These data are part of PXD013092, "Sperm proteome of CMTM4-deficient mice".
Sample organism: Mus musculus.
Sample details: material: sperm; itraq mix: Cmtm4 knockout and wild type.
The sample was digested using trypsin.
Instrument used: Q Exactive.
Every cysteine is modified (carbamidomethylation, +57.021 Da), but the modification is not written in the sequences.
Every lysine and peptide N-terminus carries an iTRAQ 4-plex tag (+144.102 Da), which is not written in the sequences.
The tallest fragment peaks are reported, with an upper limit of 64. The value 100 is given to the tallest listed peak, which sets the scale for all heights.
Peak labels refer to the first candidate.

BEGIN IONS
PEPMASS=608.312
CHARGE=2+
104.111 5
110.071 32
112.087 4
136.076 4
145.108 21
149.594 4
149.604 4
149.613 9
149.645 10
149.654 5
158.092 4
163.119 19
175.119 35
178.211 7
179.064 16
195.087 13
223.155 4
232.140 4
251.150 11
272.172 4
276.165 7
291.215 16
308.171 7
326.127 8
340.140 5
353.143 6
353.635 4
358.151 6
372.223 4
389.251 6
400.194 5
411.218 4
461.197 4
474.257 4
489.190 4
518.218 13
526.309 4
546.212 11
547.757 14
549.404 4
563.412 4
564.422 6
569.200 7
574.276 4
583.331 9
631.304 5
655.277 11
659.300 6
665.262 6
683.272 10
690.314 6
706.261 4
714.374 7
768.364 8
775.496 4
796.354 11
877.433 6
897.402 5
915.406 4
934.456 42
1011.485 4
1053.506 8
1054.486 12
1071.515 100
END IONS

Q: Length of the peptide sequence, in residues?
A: Residue count: 9.

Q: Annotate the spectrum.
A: imm. H (110.07), imm. R-17 (112.09), imm. Y (136.08), tag ion (145.11), y1-17 (158.09), y1 (175.12), y2 (276.17), int. GHL (308.17), int. MGH (326.13), y3-17 (372.22), y3 (389.25), a3 (474.26), int. YMGH (489.19), y4 (526.31), y5 (583.33), b5 (690.31), y6 (714.37), y7 (877.43), y8 (934.46)

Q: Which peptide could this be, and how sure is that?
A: HGYMGHLTR
Estimated confidence: 99%

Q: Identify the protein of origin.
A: Serine/threonine-protein phosphatase 6 regulatory subunit 3 (Ppp6r3, Q922D4), residues 455 to 463.

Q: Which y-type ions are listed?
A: y1, y2, y3, y4, y5, y6, y7 and y8.

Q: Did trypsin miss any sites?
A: Count: 0.

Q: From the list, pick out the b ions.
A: b5.